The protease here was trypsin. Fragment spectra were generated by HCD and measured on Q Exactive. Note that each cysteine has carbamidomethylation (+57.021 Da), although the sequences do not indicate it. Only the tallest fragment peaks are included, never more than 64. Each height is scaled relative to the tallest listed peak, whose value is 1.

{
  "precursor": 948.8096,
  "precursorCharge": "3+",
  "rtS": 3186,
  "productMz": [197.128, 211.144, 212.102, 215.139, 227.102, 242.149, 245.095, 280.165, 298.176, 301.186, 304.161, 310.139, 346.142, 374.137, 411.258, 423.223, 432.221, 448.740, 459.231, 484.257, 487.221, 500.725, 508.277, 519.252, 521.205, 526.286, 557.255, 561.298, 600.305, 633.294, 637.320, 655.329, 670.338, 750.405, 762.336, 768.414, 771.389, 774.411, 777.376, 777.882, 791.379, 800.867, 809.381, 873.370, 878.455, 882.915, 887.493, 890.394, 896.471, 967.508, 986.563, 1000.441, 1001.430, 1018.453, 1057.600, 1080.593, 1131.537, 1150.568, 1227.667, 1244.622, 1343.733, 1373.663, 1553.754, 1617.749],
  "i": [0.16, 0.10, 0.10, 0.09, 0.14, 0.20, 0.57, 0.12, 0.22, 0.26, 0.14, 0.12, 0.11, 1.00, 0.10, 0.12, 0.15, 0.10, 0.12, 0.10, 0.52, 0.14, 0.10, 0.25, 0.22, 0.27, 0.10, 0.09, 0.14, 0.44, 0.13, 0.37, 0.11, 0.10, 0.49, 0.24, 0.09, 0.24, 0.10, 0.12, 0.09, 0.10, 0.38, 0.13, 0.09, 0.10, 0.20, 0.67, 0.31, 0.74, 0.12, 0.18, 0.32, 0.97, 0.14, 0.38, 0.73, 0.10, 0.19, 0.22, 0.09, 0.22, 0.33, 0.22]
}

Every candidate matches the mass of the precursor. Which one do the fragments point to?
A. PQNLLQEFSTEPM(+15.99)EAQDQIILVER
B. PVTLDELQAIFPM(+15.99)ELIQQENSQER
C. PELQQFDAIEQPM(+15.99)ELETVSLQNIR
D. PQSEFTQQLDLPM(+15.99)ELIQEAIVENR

Candidate B: PVTLDELQAIFPM(+15.99)ELIQQENSQER.

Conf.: very strong
Fragment ions: 197.128 is b2, 215.139 is internal TL, 242.149 is internal LQ, 245.095 is internal PM(+15.99), 280.165 is b3-H2O, 298.176 is b3, 304.161 is y2, 374.137 is internal PM(+15.99)E, 411.258 is b4, 432.221 is y3, 487.221 is internal PM(+15.99)EL, 500.725 is y8-H2O++, 508.277 is b5-H2O, 519.252 is y4, 521.205 is internal FPM(+15.99)E, 526.286 is b5, 600.305 is internal PM(+15.99)ELI, 633.294 is y5, 637.320 is b6-H2O, 655.329 is b6, 750.405 is b7-H2O, 762.336 is y6, 768.414 is b7, 777.376 is y13-CH4SO++, 777.882 is y13-CH4SO++ iso1, 800.867 is y13-NH3++, 809.381 is y13++, 873.370 is y7-NH3, 878.455 is b8-H2O, 882.915 is y14++, 890.394 is y7, 896.471 is b8, 967.508 is b9, 1000.441 is y8-H2O, 1001.430 is y8-NH3, 1018.453 is y8, 1080.593 is b10, 1131.537 is y9, 1227.667 is b11, 1244.622 is y10, 1373.663 is y11, 1553.754 is y13-CH4SO, 1617.749 is y13